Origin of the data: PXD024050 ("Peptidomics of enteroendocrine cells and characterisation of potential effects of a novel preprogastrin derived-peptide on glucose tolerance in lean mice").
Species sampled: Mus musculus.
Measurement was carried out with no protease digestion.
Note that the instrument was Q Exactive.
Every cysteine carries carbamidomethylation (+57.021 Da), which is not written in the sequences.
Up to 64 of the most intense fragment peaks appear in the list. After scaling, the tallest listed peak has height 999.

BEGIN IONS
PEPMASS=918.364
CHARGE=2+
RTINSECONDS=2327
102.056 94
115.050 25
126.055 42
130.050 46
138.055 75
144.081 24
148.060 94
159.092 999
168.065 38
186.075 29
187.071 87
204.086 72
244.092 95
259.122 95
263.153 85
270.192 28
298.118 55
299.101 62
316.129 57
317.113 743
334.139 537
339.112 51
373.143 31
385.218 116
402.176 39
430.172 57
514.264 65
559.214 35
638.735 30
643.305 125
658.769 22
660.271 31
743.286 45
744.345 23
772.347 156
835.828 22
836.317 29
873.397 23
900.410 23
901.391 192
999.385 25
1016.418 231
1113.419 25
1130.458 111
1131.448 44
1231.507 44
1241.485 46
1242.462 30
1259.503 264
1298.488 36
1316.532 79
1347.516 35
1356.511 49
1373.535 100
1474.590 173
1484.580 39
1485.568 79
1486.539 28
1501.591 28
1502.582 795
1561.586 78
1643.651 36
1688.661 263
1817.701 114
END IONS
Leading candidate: RLDEEEEDNEGGEWE (99%)
Chemical formula: C74H106N20O35; Share of listed intensity explained: 73%; Cleavages seen: 13 of 14; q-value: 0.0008; Observed mass: 1834.713 Da
Peak identities:
159.09: immonium W
1502.58: b13+
334.14: y2+
1259.50: b10+
1688.66: b14+
1016.42: b8+
901.39: b7+
1474.59: a13+
772.35: b6+
643.31: b5+
385.22: b3+
1130.46: b9+
1373.54: b12+
244.09: int. NE
148.06: y1+
102.06: immonium E
187.07: int. EG
1316.53: b11+
1485.57: b13-NH3+
514.26: b4+
430.17: int. GGEW
316.13: y2-H2O+
1356.51: b12-NH3+
130.05: y1-H2O+
1241.49: b10-H2O+
743.29: b13-NH3++
1231.51: a10+
1484.58: b13-H2O+
559.21: y5-H2O+
1242.46: b10-NH3+
836.32: b14-NH3++
270.19: b2+
115.05: int. GG
1113.42: b9-NH3+
999.39: b8-NH3+
873.40: a7+
835.83: b14-H2O++
658.77: b11++